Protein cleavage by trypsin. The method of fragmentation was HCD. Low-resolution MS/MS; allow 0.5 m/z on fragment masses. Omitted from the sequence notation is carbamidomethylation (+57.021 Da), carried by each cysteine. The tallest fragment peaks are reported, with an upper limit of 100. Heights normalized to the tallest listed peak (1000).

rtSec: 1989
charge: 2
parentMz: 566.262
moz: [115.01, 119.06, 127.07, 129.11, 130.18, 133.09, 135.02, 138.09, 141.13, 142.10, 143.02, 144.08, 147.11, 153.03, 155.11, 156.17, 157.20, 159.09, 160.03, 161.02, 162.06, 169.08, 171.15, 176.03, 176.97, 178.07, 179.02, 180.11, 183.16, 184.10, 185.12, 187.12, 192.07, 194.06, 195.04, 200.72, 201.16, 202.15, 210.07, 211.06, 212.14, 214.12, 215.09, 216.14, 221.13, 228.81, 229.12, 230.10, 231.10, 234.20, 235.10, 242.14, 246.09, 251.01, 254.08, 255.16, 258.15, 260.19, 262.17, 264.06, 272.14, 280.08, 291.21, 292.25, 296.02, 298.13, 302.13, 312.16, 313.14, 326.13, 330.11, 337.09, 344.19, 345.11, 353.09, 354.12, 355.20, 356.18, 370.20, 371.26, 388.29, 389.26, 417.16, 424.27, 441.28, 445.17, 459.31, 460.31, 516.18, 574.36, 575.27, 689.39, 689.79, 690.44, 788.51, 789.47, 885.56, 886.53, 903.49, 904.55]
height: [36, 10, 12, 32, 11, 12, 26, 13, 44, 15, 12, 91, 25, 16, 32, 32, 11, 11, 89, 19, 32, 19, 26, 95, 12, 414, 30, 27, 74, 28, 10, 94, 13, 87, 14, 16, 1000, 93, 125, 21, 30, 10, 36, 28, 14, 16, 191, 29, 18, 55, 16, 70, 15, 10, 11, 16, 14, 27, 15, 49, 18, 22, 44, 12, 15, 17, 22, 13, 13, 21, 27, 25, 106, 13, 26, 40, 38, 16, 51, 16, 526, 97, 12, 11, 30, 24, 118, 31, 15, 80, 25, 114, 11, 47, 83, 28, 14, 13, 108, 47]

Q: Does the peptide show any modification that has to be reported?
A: Modifications to report: none.

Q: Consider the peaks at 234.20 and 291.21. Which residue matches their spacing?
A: Taking the difference yields 57.01, in agreement with glycine (G), residue mass 57.02.

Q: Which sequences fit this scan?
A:
1) DLDVDDAPGSK [confident, 99%]

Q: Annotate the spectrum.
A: y1-18 at 129.11, y1 at 147.11, a2 at 201.16, b2 at 229.12, y2 at 234.20, y3 at 291.21, b3-18 at 326.13, b3 at 344.19, y4-18 at 370.20, y4 at 388.29, y4+i at 389.26, y5-18 at 441.28, y5 at 459.31, y5+i at 460.31, y6 at 574.36, y6+i at 575.27, y7 at 689.39, y8 at 788.51, y8+i at 789.47, y9 at 903.49, y9+i at 904.55

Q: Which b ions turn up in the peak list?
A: b2 and b3.

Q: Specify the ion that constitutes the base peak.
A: m/z: 201.16 | Ion: a2 | Description: the first 2 residues (DL), charge 1+, minus CO